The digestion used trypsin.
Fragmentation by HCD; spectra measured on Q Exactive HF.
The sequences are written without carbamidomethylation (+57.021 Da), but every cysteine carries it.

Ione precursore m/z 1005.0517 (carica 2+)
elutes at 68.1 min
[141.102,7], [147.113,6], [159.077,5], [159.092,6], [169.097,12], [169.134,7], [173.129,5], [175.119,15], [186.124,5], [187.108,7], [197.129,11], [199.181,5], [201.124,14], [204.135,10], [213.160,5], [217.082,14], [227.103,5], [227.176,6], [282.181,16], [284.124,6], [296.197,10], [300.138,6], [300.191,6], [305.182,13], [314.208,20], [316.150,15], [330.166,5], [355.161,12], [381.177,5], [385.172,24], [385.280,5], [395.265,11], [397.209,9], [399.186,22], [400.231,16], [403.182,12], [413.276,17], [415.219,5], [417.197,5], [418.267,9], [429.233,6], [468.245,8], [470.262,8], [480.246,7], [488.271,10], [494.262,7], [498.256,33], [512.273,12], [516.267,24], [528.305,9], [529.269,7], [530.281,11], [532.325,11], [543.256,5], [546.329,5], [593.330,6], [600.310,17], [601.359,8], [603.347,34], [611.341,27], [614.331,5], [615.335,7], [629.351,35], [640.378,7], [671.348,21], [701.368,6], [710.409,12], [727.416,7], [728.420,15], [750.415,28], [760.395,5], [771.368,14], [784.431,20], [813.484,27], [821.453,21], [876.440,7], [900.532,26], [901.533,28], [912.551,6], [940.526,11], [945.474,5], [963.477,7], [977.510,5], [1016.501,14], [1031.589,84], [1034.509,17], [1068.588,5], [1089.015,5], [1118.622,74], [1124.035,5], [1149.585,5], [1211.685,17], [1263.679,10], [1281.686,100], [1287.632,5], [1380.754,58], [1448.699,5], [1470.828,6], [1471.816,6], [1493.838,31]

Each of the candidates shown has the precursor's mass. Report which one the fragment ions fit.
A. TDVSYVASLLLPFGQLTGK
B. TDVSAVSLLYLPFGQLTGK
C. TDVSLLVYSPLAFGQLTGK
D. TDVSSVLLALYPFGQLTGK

Which one? C, TDVSLLVYSPLAFGQLTGK.

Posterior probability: 0.99
Explained peaks:
147.113 → y1
159.077 → internal TG
173.129 → internal SL-CO
186.124 → y2-H2O
187.108 → y2-NH3
199.181 → internal LL-CO
201.124 → internal SL
204.135 → y2
213.160 → internal LV
217.082 → b2
227.176 → internal LL
282.181 → internal PLA
296.197 → internal SLL-H2O
300.191 → internal VSL
305.182 → y3
314.208 → internal SLL
316.150 → b3
385.172 → b4-H2O
403.182 → b4
413.276 → internal VSLL
415.219 → internal DVSL
418.267 → y4
488.271 → a5
498.256 → b5-H2O
516.267 → b5
546.329 → y5
601.359 → a6
603.347 → y6
611.341 → b6-H2O
614.331 → internal PLAFGQ
629.351 → b6
710.409 → b7-H2O
728.420 → b7
750.415 → y7
821.453 → y8
1031.589 → y10
1118.622 → y11
1263.679 → y12-H2O
1281.686 → y12
1380.754 → y13
1493.838 → y14